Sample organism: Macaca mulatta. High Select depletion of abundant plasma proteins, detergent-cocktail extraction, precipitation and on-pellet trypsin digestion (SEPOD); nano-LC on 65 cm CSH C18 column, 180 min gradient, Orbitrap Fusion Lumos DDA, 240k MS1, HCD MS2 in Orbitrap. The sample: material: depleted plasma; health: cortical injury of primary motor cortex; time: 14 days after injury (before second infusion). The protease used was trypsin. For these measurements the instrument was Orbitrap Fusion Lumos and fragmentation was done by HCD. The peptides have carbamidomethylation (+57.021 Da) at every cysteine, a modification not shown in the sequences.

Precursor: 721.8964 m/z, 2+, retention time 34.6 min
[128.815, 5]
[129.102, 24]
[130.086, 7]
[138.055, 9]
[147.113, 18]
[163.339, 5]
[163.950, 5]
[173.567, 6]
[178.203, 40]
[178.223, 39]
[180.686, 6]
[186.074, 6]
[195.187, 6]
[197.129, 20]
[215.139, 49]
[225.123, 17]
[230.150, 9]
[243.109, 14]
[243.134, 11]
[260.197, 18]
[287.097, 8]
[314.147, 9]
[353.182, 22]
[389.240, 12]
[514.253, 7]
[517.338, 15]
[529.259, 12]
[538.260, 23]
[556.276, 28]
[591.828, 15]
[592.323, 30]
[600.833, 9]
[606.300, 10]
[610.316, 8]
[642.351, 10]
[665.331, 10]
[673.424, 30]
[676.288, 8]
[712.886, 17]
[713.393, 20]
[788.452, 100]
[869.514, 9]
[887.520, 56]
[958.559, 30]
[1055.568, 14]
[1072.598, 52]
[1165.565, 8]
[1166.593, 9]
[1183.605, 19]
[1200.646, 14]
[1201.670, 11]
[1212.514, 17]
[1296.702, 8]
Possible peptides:
  EIQNAVN(+0.98)GVKEIK | 99%
PTMs: deamidation on N7; Formula: C62H107N17O22; Calculated mass: 1441.7777 Da; Precursor error: +0.4 ppm; Share of listed intensity explained: 71%; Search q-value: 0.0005; Residues whose order the peaks leave open: E1-I2, G8-V9
Fragment annotation:
| m/z | ion |
|---|---|
| 788.452 | y7 |
| 887.520 | y8 |
| 1072.598 | y10 |
| 215.139 | a2 |
| 592.323 | y11-NH3++ |
| 958.559 | y9 |
| 673.424 | y6 |
| 556.276 | b5 |
| 129.102 | y1-H2O |
| 538.260 | b5-H2O |
| 353.182 | b3-H2O |
| 713.393 | prec-H2O++ M+1 |
| 1183.605 | b11 |
| 147.113 | y1 |
| 260.197 | y2 |
| 712.886 | prec-H2O++ |
| 225.123 | b2-H2O |
| 517.338 | y4 |
| 591.828 | y11-H2O++ |
| 243.109 | int(QN) |
| 1200.646 | y11 |
| 1055.568 | y10-NH3 |
| 389.240 | y3 |
| 243.134 | b2 |
| 600.833 | y11++ |
| 314.147 | int(QNA) |
| 869.514 | y8-H2O |
| 130.086 | y1-NH3 |